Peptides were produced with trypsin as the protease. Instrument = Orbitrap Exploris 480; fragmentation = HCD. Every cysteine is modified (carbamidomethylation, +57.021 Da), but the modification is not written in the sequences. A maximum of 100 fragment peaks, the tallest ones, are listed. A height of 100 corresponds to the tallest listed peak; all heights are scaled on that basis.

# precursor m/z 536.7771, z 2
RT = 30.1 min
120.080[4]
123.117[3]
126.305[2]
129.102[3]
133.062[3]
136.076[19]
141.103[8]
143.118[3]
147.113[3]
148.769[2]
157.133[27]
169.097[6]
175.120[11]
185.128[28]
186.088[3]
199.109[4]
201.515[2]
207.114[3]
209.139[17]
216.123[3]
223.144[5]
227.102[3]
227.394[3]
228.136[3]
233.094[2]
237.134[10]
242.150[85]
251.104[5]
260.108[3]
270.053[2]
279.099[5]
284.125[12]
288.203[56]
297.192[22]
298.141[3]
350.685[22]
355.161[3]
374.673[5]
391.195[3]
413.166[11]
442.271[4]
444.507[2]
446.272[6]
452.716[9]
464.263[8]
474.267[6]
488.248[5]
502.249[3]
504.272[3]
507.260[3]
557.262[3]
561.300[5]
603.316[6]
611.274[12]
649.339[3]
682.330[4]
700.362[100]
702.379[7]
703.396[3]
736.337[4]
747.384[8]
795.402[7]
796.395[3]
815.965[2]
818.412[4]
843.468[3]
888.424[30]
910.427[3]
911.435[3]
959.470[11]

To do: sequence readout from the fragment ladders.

Precursor m/z = 536.7771, charge = 2+, neutral mass = 1071.540 Da.

From the C-terminus, the y series, with water plus one proton (19.018) as its origin:
y1 175.120: +156.102 = R
y2 288.203: +113.083 = L/I
y? 474.267: +186.064 = a gap that may be W, or A + D, or E + G (this step gives no order)
y? 603.316: +129.049 = E
y? 700.362: +97.046 = P
y? 888.424: +188.062 = a gap that may be G + M, or S + T (this step gives no order)
y? 959.470: +71.046 = A
Beyond the last y ion, up to the whole peptide (MH+): 113.08 = L/I

The b series goes from the N-terminus, and its starting value is a proton (1.007):
b2 185.128: +184.121 = a gap that may be A + L/I (this step gives no order)
b3 242.150: +57.022 = G

From b 242.150, y 700.362 and the neutral mass: 131.04 = M

Reading, N- to C-terminus: LAGMPE[gap 186.064]LR (unresolved stretches are given as masses). Mass does not tell L from I, so L stands for either.

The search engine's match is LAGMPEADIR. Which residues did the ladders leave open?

AD accounts for the 186.064 gap (calc. 186.064).
The whole peptide comes to 1071.538 Da, against 1071.540 measured.

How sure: confident, 99%
Explained peaks:
- 175.120: y1
- 288.203: y2
- 474.267: y4
- 603.316: y5
- 700.362: y6
- 350.685: y6^2
- 888.424: y8
- 959.470: y9
- 185.128: b2
- 242.150: b3
- 157.133: a2
- 199.109: internal-PE-CO
- 227.102: internal-PE
- 260.108: internal-AGM
- 298.141: internal-PEA
- 413.166: internal-PEAD
Probably co-isolated: YDSFDSALR, 2+, precursor 537.25. Ions: b2 279.099, y4 446.272, y5 561.300, y7 795.402, y8 910.427